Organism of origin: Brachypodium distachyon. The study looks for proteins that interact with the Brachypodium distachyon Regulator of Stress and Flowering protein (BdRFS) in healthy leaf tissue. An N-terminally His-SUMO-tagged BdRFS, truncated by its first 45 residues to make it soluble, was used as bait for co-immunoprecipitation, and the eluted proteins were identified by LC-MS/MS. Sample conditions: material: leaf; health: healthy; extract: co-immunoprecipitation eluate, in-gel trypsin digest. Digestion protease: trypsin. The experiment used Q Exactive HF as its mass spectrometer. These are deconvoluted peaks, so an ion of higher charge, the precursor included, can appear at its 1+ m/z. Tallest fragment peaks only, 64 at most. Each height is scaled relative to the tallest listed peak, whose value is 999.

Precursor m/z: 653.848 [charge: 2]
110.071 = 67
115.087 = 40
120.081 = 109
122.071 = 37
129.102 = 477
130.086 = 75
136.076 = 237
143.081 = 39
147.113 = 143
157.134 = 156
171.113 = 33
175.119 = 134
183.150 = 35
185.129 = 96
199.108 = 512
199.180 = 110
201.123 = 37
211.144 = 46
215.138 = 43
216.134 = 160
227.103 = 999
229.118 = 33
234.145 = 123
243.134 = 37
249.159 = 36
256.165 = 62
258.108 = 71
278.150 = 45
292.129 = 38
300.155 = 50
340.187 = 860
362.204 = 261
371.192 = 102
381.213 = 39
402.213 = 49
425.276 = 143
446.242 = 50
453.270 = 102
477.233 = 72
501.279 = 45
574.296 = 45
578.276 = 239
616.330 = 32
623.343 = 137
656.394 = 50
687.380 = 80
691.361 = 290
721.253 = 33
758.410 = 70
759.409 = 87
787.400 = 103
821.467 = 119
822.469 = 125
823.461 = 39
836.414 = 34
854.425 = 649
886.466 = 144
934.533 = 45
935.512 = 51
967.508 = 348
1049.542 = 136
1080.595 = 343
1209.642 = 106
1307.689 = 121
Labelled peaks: 147.11: y1 +K, 234.15: y2 +S, 362.20: y4 +GA, 477.23: y5 +D, 578.28: y6 +T, 691.36: y7 +L, 854.43: y8 +Y, 967.51: y9 +I, 1080.60: y10 +L, 1209.64: y11 +E, 227.10: b2 +PE, 340.19: b3 +L, 453.27: b4 +I, 616.33: b5 +Y, 129.10: y1-H2O, 130.09: y1-NH3, 216.13: y2-H2O, 836.41: y8-H2O, 199.11: a2, 425.28: a4, 215.14: internal LT, 243.13: internal EL, 136.08: Imm-Y
Plausible peptides: {"PELIYLTDGASK": 0.99}
Chemical formula: C59H95N13O20; Monoisotopic mass: 1305.6816 Da; Bonds covered: 10 of 11; Organism: Brachypodium distachyon; Stretches of unproven order: G9-A10